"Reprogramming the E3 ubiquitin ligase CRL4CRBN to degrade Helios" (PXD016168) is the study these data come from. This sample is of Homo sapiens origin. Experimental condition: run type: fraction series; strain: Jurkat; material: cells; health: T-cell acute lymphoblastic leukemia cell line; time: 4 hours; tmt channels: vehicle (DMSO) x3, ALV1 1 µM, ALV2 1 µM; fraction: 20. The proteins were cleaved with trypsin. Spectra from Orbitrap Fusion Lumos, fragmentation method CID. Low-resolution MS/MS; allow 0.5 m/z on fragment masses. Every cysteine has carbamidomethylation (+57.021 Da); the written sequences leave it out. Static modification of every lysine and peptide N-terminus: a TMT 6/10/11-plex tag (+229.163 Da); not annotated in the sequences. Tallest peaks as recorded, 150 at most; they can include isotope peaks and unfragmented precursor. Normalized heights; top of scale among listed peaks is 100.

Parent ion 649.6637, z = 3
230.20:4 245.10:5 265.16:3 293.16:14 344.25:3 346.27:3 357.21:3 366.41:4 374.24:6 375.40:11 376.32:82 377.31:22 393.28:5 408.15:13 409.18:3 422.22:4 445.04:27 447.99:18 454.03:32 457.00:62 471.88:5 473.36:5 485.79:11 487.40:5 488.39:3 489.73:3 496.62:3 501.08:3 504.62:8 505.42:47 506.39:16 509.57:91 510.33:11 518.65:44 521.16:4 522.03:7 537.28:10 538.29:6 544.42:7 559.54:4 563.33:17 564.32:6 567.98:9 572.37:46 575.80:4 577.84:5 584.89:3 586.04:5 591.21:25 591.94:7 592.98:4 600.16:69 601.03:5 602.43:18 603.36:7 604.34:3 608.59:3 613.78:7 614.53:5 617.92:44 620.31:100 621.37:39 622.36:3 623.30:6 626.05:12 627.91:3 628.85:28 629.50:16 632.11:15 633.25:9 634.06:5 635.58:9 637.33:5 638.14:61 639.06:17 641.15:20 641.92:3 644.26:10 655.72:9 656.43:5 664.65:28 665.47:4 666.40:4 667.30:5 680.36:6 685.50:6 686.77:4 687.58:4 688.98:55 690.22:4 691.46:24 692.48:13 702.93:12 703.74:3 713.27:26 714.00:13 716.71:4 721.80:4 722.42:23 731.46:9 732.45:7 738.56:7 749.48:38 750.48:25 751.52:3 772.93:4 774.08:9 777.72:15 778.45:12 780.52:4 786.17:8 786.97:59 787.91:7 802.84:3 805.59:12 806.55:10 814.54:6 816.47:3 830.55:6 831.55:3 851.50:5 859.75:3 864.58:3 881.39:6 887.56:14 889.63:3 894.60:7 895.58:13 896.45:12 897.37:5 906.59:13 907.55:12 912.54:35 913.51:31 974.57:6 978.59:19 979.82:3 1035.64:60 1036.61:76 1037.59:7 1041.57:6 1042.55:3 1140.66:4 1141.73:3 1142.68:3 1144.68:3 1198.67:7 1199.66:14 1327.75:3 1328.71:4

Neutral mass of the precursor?
The neutral mass is 1945.969 Da, from (m/z − 1.00728) × 3.

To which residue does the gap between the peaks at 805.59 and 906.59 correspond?
The spacing comes out at 101.00. That corresponds to threonine (T), residue mass 101.05.

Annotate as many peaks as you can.
- y1+, 376.32
- y2+, 505.42
- y3+, 620.31
- y4+, 749.48
- y4++, 375.40
- y5+, 912.54
- y5++, 457.00
- y6+, 1041.57
- y8++, 628.85
- b1+, 393.28
- b4+, 691.46
- b5+, 805.59
- b6+, 906.59
- b6++, 454.03
- b7+, 1035.64
- b7++, 518.65
- b8+, 1198.67
- b8++, 600.16
- b9+, 1327.75
- b9++, 664.65
- y2-H2O+, 487.40
- y3-H2O+, 602.43
- y4-H2O+, 731.46
- b6-H2O++, 445.04
- b7-H2O++, 509.57
- y1+ isotope, 377.31
- y2+ isotope, 506.39
- y3+ isotope, 621.37
- b4+ isotope, 692.48
- y6+ isotope, 1042.55

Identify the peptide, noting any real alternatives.
YGLQNTEYEDEK
Est. probability: 0.99
Alternatives: -

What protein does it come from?
Angiogenic factor with G patch and FHA domains 1 (AGGF1, Q8N302), residues 569 to 580.

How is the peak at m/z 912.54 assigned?
m/z 912.54 is y5+: the last 5 residues (YEDEK), charge 1+.

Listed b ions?
b1, b4, b5, b6, b7, b8 and b9.